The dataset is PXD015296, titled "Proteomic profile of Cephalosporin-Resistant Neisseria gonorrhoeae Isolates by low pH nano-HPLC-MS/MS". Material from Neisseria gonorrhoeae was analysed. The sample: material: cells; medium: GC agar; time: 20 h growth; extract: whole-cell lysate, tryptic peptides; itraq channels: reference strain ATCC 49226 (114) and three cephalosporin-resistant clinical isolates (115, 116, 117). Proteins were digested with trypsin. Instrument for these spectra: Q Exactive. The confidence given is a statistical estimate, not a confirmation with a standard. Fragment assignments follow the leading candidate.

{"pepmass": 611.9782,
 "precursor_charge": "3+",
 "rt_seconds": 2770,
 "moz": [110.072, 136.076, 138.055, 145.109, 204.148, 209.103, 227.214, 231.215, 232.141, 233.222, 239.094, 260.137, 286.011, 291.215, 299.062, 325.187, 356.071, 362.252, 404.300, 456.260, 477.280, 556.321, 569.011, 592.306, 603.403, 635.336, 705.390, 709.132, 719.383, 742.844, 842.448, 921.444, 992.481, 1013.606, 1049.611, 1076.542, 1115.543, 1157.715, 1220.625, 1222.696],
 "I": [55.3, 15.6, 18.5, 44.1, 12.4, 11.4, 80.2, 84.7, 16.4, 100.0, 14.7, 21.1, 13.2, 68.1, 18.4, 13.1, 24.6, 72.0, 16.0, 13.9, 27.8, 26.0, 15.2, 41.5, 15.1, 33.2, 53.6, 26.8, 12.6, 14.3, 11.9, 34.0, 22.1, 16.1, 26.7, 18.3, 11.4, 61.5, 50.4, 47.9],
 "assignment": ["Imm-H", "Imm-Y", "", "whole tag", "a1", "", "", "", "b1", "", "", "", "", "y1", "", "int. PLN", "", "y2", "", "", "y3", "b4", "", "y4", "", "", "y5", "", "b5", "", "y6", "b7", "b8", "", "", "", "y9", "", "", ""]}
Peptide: [iTRAQ4plex]-SPLNYSDAHLDDAK[iTRAQ4plex], high
Modified residues: an iTRAQ 4-plex tag on the N-terminus and an iTRAQ 4-plex tag on K14
Molecular formula: C74[13C]6H124N20[15N]2O27
Error: -1.1 ppm
Explained intensity: 42%
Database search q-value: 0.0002
Organism: Neisseria gonorrhoeae